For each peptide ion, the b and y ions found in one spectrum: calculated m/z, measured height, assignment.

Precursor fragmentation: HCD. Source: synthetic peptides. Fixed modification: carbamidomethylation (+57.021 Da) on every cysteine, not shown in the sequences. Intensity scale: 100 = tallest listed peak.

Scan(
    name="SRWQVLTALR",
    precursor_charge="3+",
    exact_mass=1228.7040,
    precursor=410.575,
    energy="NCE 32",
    ms2=[(175.119,32,"y1"),(215.614,1,"b3++"),(230.648,1,"y4++"),(244.140,12,"b2"),(279.643,7,"b4++"),(288.203,10,"y2"),(329.177,2,"b5++"),(359.240,24,"y3"),(430.220,10,"b3"),(436.243,1,"b7++"),(460.288,100,"y4"),(558.278,70,"b4"),(573.372,42,"y5"),(657.347,36,"b5"),(672.440,6,"y6"),(770.431,2,"b6")]
)

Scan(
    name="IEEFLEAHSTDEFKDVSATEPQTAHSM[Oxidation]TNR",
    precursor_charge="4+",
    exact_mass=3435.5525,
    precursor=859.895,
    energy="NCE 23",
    ms2=[(243.134,72,"b2"),(372.177,48,"b3"),(467.214,13,"y8++"),(519.245,29,"b4"),(579.770,100,"y10++"),(624.277,22,"y5"),(630.299,18,"y17+++"),(679.322,22,"y18+++"),(722.336,39,"y19+++"),(761.336,63,"y6"),(773.849,56,"y14++"),(774.846,39,"b13++"),(794.361,23,"y21+++"),(823.371,61,"y22+++"),(823.384,61,"y15++"),(832.373,85,"y7"),(880.897,57,"y16++"),(892.737,47,"y24+++"),(892.749,47,"b24+++"),(896.407,31,"b15++"),(945.941,39,"b16++"),(1140.514,72,"y20++"),(1158.532,29,"y10")]
)

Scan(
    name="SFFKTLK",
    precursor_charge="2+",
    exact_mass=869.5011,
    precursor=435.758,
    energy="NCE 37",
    ms2=[(147.113,80,"y1"),(235.108,42,"b2"),(260.197,39,"y2"),(318.708,5,"y5++"),(361.245,94,"y3"),(382.176,4,"b3"),(392.242,10,"y6++"),(489.340,51,"y4"),(611.319,11,"b5"),(636.408,100,"y5"),(783.476,6,"y6")]
)

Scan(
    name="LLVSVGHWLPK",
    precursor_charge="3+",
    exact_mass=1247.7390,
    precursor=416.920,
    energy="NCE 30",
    ms2=[(147.113,19,"y1"),(227.175,50,"b2"),(244.166,100,"y2"),(340.698,15,"y5++"),(357.250,11,"y3"),(369.208,31,"y6++"),(418.742,25,"y7++"),(462.259,62,"y8++"),(511.793,32,"y9++"),(543.329,15,"y4"),(568.335,7,"y10++"),(737.409,65,"y6"),(836.478,26,"y7"),(892.504,3,"b8"),(923.510,62,"y8")]
)

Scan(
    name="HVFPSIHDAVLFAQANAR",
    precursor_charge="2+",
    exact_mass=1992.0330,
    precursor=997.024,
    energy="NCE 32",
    ms2=[(175.119,9,"y1"),(237.135,78,"b2"),(246.156,3,"y2"),(360.199,4,"y3"),(384.203,54,"b3"),(431.236,9,"y4"),(502.751,1,"b9++"),(552.285,2,"b10++"),(559.295,8,"y5"),(568.288,4,"b5"),(608.827,2,"b11++"),(630.332,19,"y6"),(656.841,25,"y12++"),(681.372,9,"b6"),(682.362,2,"b12++"),(713.383,4,"y13++"),(756.900,6,"y14++"),(777.400,27,"y7"),(805.426,37,"y15++"),(818.431,5,"b7"),(874.449,1,"b16++"),(878.960,68,"y16++"),(890.484,39,"y8"),(928.494,4,"y17++"),(933.458,8,"b8"),(989.553,22,"y9"),(1004.495,3,"b9"),(1060.590,61,"y10"),(1103.563,7,"b10"),(1175.617,50,"y11"),(1216.647,4,"b11"),(1312.676,61,"y12"),(1363.716,2,"b12"),(1425.760,10,"y13"),(1434.753,1,"b13"),(1512.792,14,"y14"),(1562.811,2,"b14"),(1609.844,100,"y15"),(1756.913,30,"y16"),(1855.981,2,"y17")]
)

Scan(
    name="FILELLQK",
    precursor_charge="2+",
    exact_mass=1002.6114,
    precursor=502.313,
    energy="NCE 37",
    ms2=[(147.113,21,"y1"),(261.160,43,"b2"),(275.171,51,"y2"),(374.244,3,"b3"),(388.255,38,"y3"),(501.340,37,"y4"),(630.382,29,"y5"),(743.466,100,"y6"),(856.550,11,"y7")]
)

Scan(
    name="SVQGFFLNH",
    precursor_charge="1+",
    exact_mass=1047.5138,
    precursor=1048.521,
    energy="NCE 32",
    ms2=[(156.077,83,"y1"),(187.108,14,"b2"),(270.120,100,"y2"),(315.166,20,"b3"),(372.188,43,"b4"),(383.204,45,"y3"),(519.256,27,"b5"),(530.272,48,"y4"),(666.325,14,"b6"),(677.341,11,"y5"),(734.362,24,"y6"),(779.409,4,"b7"),(862.421,4,"y7"),(893.452,2,"b8"),(961.489,1,"y8")]
)

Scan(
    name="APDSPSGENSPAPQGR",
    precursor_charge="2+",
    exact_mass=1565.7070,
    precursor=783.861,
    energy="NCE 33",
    ms2=[(169.097,25,"b2"),(175.119,14,"y1"),(232.140,14,"y2"),(284.124,27,"b3"),(371.156,45,"b4"),(457.252,65,"y4"),(598.786,51,"y12++"),(625.342,63,"y6"),(642.302,26,"y13++"),(712.374,25,"y7"),(748.342,37,"y15++"),(826.417,33,"y8"),(1012.481,26,"y10"),(1099.513,32,"y11"),(1110.470,10,"b12"),(1196.565,100,"y12"),(1283.597,24,"y13"),(1398.624,32,"y14")]
)

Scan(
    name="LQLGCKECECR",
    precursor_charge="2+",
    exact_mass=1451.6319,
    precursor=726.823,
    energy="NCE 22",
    ms2=[(175.119,10,"y1"),(242.150,47,"b2"),(335.150,26,"y2"),(355.234,17,"b3"),(549.710,13,"y8++"),(606.252,100,"y9++"),(624.223,13,"y4"),(670.281,17,"y10++"),(700.381,9,"b6"),(753.265,18,"y5"),(881.360,15,"y6"),(1041.391,10,"y7"),(1098.412,42,"y8"),(1118.497,12,"b9"),(1211.497,53,"y9")]
)

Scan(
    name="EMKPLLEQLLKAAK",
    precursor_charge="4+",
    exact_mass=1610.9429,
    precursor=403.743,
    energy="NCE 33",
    ms2=[(147.113,85,"y1"),(218.150,53,"y2"),(289.187,100,"y3"),(322.229,21,"y6++"),(386.258,19,"y7++"),(417.282,95,"y4"),(450.779,28,"y8++"),(507.321,35,"y9++"),(530.366,73,"y5"),(612.390,18,"y11++"),(643.450,84,"y6"),(771.509,24,"y7"),(900.551,17,"y8")]
)

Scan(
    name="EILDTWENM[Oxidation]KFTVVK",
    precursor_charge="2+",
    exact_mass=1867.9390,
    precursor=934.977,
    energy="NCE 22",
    ms2=[(147.113,30,"y1"),(243.134,14,"b2"),(246.181,66,"y2"),(345.250,26,"y3"),(446.297,14,"y4"),(471.245,10,"b4"),(572.293,30,"b5"),(593.366,10,"y5"),(699.858,100,"y11++"),(757.371,49,"y12++"),(758.372,12,"b6"),(812.390,36,"b13++"),(813.913,63,"y13++"),(861.924,32,"b14++"),(870.455,16,"y14++"),(887.415,17,"b7"),(982.539,33,"y8"),(1111.582,52,"y9"),(1297.661,16,"y10")]
)

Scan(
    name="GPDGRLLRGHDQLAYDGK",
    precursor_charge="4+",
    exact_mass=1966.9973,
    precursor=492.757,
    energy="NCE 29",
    ms2=[(147.113,8,"y1"),(155.081,4,"b2"),(204.134,77,"y2"),(241.616,3,"y4++"),(242.119,1,"b5++"),(270.108,4,"b3"),(277.134,3,"y5++"),(319.161,22,"y3"),(333.676,3,"y6++"),(353.865,2,"b10+++"),(355.203,1,"b7++"),(392.207,24,"b11+++"),(397.706,1,"y7++"),(433.254,1,"b8++"),(434.894,100,"b12+++"),(455.219,1,"y8++"),(461.764,2,"b9++"),(472.588,28,"b13+++"),(482.225,40,"y4"),(483.231,9,"b5"),(496.267,15,"b14+++"),(530.294,22,"b10++"),(550.622,1,"b15+++"),(553.262,57,"y5"),(566.973,5,"y15+++"),(587.807,59,"b11++"),(588.964,18,"b16+++"),(596.315,4,"b6"),(605.315,12,"y16+++"),(607.971,1,"b17+++"),(637.666,1,"y17+++"),(651.837,68,"b12++"),(666.346,18,"y6"),(708.379,15,"b13++"),(743.394,1,"y13++"),(743.897,19,"b14++"),(794.404,1,"y7"),(825.429,2,"b15++")]
)

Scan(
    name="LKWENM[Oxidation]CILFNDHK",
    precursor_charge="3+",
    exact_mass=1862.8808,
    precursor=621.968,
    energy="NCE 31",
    ms2=[(121.597,2,"b2++"),(147.113,23,"y1"),(242.186,26,"b2"),(284.172,33,"y2"),(387.201,5,"y6++"),(399.199,6,"y3"),(409.697,6,"b6++"),(428.266,4,"b3"),(489.712,5,"b7++"),(513.242,22,"y4"),(523.758,4,"y8++"),(557.308,4,"b4"),(654.297,7,"y10++"),(660.310,71,"y5"),(718.818,5,"y11++"),(773.394,100,"y6"),(811.858,17,"y12++"),(818.387,16,"b6"),(886.478,17,"y7"),(978.417,20,"b7"),(1046.509,16,"y8"),(1091.501,11,"b8")]
)